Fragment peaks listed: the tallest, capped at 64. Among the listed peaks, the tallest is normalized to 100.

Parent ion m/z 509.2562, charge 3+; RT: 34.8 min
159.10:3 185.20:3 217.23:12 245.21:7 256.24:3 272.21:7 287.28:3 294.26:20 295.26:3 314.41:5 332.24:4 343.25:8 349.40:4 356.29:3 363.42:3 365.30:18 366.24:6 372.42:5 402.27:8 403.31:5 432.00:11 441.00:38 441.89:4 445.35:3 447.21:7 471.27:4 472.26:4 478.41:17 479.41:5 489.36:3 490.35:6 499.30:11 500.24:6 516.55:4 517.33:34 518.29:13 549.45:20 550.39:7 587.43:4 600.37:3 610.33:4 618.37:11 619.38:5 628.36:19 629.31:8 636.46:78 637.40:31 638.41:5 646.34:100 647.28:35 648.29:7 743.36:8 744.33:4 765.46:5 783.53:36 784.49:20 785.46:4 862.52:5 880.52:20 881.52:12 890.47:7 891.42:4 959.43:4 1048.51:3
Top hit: KASDDEPFSALAFK
Assignment confidence: 0.99
Also possible: none
Mods: none
Elemental formula: C69H104N16O23
Error: +0.5 ppm
Matched intensity: 79%
Backbone bonds with an ion: 10 of 13
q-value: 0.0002
Explained peaks:
b3	287.28
y2	294.26
y3	365.30
y3 iso1	366.24
b7(2+)	372.42
b4	402.27
y8-H2O(2+)	432.00
y8(2+)	441.00
y4	478.41
y4 iso1	479.41
b5-H2O	499.30
b5	517.33
b5 iso1	518.29
y5	549.45
y5 iso1	550.39
a6 or y6-H2O	618.37
b6-H2O	628.36
y6	636.46
y6 iso1	637.40
b6	646.34
b6 iso1	647.28
b7	743.36
b7 iso1	744.33
y7-H2O	765.46
y7	783.53
y7 iso1	784.49
y8	880.52
y8 iso1	881.52
b8	890.47
b8 iso1	891.42
b10	1048.51

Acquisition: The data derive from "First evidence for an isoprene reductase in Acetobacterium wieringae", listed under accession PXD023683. Sample conditions: organism: enrichment culture (Acetobacterium wieringae and Comamonas sp.); material: cells; medium: H2/bicarbonate minimal medium; treatment: isoprene; time: 10 days. Enzyme used for proteolysis: trypsin. Spectra were acquired by HCD fragmentation; the instrument was Orbitrap Fusion Lumos. Fragment tolerance: 0.5 m/z.